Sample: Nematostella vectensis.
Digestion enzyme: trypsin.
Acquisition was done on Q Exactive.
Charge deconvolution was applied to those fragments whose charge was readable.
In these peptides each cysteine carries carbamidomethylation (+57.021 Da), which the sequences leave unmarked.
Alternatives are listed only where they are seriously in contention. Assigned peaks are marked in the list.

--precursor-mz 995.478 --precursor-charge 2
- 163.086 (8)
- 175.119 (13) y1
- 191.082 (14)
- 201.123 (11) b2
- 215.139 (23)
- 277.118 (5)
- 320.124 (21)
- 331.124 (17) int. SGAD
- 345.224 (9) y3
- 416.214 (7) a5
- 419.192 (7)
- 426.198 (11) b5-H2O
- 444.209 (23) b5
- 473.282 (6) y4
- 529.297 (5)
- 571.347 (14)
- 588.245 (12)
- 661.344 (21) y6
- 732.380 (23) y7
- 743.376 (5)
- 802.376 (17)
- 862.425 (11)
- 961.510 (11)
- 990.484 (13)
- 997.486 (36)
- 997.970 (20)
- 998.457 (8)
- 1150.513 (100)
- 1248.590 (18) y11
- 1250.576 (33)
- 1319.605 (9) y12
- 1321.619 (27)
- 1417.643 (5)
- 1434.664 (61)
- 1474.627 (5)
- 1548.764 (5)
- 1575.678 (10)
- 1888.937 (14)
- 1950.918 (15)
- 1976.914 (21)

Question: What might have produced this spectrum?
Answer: ISGADINAVCQEAGMQAVR
Probability correct: 99%

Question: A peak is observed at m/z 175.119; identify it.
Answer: Assignment for m/z 175.119: y1, i.e. the last residue (R), charge 1+.